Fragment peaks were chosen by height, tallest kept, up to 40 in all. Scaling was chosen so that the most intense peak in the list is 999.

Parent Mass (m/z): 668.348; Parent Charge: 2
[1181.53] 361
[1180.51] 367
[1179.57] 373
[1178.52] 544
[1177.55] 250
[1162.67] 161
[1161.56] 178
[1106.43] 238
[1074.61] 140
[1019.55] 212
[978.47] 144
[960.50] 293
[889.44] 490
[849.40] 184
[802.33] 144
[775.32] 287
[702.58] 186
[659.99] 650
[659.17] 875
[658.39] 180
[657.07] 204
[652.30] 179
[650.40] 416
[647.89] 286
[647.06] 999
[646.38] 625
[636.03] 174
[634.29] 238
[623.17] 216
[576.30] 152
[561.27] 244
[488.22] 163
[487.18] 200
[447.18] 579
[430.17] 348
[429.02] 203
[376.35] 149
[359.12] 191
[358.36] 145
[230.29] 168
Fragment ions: 359.12 [y3-17] | 376.35 [y3] | 430.17 [y4-17] | 447.18 [y4] | 487.18 [b3] | 576.30 [y5] | 647.06 [b4] | 647.89 [b4+i] | 659.17 [precursor-18^2] | 849.40 [y7] | 889.44 [b6] | 960.50 [b7] | 1019.55 [y9] | 1074.61 [b8] | 1161.56 [b9] | 1162.67 [b9+i]
Matches:
#1 [TMT6plex]-SGLC[Carbamidomethyl]IEANSR (99%)
Modifications: a TMT 6/10/11-plex tag on the N-terminus and carbamidomethylation on C4
Intensity explained: 45%
Bonds covered: 8 of 9
Protein: Cytoplasmic dynein 2 heavy chain 1 (Dync2h1, Q45VK7)
Protein positions: 551-560
Organism: Mus musculus
Measured neutral mass: 1334.681 Da
Stretches of unproven order: G2-L3

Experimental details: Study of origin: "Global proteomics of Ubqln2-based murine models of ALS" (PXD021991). Organisms in this study: Homo sapiens and Mus musculus. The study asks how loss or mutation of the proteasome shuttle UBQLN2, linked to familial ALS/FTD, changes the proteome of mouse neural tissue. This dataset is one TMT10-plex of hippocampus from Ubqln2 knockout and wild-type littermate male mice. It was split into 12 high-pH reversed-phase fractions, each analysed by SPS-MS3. Urea lysis, reduction/alkylation, methanol-chloroform precipitation, LysC/trypsin digestion, TMT10-plex labelling, basic-pH reversed-phase fractionation (12 fractions), nanoLC C18 with SPS-MS3 on an Orbitrap Fusion. Sample details: material: hippocampus; tmt channels: Ubqln2 knockout and wild type littermates mixed; method: TMT10-plex SPS-MS3, Orbitrap Fusion; fraction: 2. The proteins underwent trypsin digestion. Frag. method: CID. Expect fragment mass errors of up to 0.5 m/z.